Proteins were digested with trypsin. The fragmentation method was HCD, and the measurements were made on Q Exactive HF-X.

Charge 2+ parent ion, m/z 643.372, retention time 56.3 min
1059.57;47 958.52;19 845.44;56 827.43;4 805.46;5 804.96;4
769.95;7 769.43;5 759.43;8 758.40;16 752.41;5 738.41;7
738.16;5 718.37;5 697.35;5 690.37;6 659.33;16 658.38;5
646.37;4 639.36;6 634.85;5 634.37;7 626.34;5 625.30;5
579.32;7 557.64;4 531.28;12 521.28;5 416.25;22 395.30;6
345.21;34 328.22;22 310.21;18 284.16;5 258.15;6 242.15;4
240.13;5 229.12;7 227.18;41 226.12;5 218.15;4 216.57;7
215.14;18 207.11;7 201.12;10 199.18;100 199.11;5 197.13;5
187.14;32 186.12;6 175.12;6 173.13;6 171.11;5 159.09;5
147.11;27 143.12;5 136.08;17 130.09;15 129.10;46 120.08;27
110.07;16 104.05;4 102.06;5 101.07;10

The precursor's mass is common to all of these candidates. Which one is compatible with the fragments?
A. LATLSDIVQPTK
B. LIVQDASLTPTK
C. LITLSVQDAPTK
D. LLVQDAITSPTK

Answer: C (LITLSVQDAPTK). The number of matched b and y ions is 2 for A, 5 for B, 11 for C and 5 for D.

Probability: 99%
Peak identities:
m/z 101.07: imm. Q
m/z 129.10: y1-H2O
m/z 130.09: y1-NH3
m/z 147.11: y1
m/z 171.11: int PT-CO
m/z 173.13: int LS-CO
m/z 187.14: int IT-CO
m/z 197.13: int IT-H2O
m/z 199.11: int PT
m/z 199.18: a2
m/z 201.12: int LS
m/z 215.14: int IT
m/z 227.18: b2
m/z 310.21: b3-H2O
m/z 328.22: b3
m/z 345.21: y3
m/z 416.25: y4
m/z 521.28: y10-H2O^2
m/z 531.28: y5
m/z 634.37: precursor-H2O^2
m/z 634.85: precursor-NH3^2
m/z 659.33: y6
m/z 758.40: y7
m/z 827.43: y8-H2O
m/z 845.44: y8
m/z 958.52: y9
m/z 1059.57: y10